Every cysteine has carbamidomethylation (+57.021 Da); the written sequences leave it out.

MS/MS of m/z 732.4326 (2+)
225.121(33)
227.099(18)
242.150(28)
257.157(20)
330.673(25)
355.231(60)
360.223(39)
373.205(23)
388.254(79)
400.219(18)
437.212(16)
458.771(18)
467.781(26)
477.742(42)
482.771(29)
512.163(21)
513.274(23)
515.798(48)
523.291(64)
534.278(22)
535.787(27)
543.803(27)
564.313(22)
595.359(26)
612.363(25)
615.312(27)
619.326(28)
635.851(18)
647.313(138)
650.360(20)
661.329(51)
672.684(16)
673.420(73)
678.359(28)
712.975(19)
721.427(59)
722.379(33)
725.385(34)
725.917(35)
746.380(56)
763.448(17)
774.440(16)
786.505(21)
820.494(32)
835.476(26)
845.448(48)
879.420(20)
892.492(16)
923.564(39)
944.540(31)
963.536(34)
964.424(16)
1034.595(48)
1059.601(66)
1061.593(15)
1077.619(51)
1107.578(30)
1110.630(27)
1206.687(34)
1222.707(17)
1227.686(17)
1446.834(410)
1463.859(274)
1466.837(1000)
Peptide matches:
  QLLGEHLTAILQK	0.99
Formula: C66H114N18O19
Precursor mass error: -0.1 ppm
Bonds covered: 9 of 12
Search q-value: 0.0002
Measured neutral mass: 1462.851 Da
Peak annotations: 225.12 (b2-NH3) | 242.15 (b2) | 330.67 (b6-H2O++) | 355.23 (b3) | 388.25 (y3) | 523.29 (b5-H2O) | 595.36 (b11++) | 650.36 (a6) | 661.33 (b6-NH3) | 673.42 (y6) | 678.36 (b6) | 786.51 (y7) | 892.49 (b8) | 923.56 (y8) | 963.54 (b9) | 1034.60 (y9-H2O) | 1059.60 (b10-NH3) | 1222.71 (y11) | 1463.86 (p)

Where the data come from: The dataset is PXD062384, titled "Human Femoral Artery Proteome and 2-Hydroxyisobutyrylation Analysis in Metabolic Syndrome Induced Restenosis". Sampled organism(s): Homo sapiens. Tissue ground in liquid nitrogen, lysed in Triton X-100 buffer with protease inhibitors, acetone precipitated, trypsin digested, reduced and alkylated, desalted on Strata X SPE; Khib peptide enrichment for the modification analysis; timsTOF Pro LC-MS/MS. Digestion was done with trypsin. Tandem mass spectra were obtained on timsTOF Pro. Fragment peaks have been charge-reduced to 1+ wherever their charge could be determined.